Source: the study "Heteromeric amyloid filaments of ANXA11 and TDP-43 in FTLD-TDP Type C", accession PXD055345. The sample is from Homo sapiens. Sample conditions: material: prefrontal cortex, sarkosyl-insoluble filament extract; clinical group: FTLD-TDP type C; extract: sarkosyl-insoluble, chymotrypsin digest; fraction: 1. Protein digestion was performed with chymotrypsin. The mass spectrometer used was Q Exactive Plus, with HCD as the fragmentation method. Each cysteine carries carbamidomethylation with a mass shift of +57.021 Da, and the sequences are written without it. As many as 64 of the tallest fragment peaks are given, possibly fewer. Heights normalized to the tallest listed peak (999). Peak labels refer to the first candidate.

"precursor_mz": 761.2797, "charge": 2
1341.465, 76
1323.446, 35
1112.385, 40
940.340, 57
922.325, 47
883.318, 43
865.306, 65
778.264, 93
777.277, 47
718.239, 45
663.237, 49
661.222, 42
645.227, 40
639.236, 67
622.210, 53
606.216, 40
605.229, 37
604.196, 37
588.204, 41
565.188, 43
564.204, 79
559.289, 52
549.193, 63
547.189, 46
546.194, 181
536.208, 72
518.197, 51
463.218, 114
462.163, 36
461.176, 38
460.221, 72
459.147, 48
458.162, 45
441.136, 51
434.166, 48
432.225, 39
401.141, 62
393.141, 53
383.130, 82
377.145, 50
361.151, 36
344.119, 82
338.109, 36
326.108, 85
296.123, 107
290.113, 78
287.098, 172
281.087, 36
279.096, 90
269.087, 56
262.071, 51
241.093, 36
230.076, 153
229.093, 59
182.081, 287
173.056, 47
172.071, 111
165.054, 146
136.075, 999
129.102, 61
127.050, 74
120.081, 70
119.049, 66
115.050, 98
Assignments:
y1 182.081
y2 296.123
y7 639.236
b2 115.050
b3 172.071
b4 287.098
b5 344.119
b6 401.141
b7 564.204
b10 883.318
b11 940.340
b13 1112.385
y2-NH3 279.096
y4-NH3 393.141
y6-NH3 565.188
y7-NH3 622.210
b4-H2O 269.087
b5-H2O 326.108
b6-H2O 383.130
b7-H2O 546.194
b8-H2O 661.222
b9-H2O 718.239
b10-H2O 865.306
b11-H2O 922.325
b16-NH3 1323.446
a7 536.208
int. GD 173.056
int. GGN 229.093
int. GGD 230.076
int. N(+0.98)GFG 377.145
immonium F 120.081
immonium Y 136.075
Plausible peptides:
  GGGDGGYN(+0.98)GFGGDGGNY, 0.95
Calculated monoisotopic mass: 1520.5440 Da | Mass error: +0.5 ppm | Matched intensity: 66% | Protein match: Heterogeneous nuclear ribonucleoprotein A3 (HNRNPA3, P51991) | Stretches of unproven order: N8-F10, G12-D13